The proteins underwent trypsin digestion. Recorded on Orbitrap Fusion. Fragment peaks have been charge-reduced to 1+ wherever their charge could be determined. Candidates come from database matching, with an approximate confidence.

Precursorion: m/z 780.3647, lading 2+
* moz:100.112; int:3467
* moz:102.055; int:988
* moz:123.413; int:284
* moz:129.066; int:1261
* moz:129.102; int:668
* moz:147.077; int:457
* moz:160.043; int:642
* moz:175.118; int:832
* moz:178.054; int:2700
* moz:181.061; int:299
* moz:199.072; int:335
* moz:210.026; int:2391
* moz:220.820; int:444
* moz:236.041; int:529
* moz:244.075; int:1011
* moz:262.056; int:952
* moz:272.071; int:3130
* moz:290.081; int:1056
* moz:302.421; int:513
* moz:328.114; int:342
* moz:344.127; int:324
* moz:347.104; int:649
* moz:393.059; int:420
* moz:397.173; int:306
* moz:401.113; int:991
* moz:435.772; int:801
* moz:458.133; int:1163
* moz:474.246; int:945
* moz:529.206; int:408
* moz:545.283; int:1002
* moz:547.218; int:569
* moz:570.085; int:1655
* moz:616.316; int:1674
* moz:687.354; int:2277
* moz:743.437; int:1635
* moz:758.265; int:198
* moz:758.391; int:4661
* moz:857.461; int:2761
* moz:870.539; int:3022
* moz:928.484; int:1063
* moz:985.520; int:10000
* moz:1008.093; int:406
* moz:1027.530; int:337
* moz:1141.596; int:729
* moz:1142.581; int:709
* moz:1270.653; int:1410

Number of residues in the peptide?
18 residues in total.

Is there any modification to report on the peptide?
Yes, specifically carbamidomethylation on C2.

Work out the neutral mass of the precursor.
1558.715 Da, calculated as (m/z − 1.00728) × 2.

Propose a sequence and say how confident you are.
1) EC(+57.02)EGVGAVAAAAGGGGAR, firm

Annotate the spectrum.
{"a1": 102.055, "GA internal": 129.066, "y1": 175.118, "b2-H2O": 272.071, "b2": 290.081, "C(+57.02)EG internal": 347.104, "b3-H2O": 401.113, "b4-H2O": 458.133, "y6": 474.246, "y7": 545.283, "y8": 616.316, "y9": 687.354, "y10": 758.391, "y11": 857.461, "y12": 928.484, "y13": 985.520, "y15": 1141.596, "y16": 1270.653}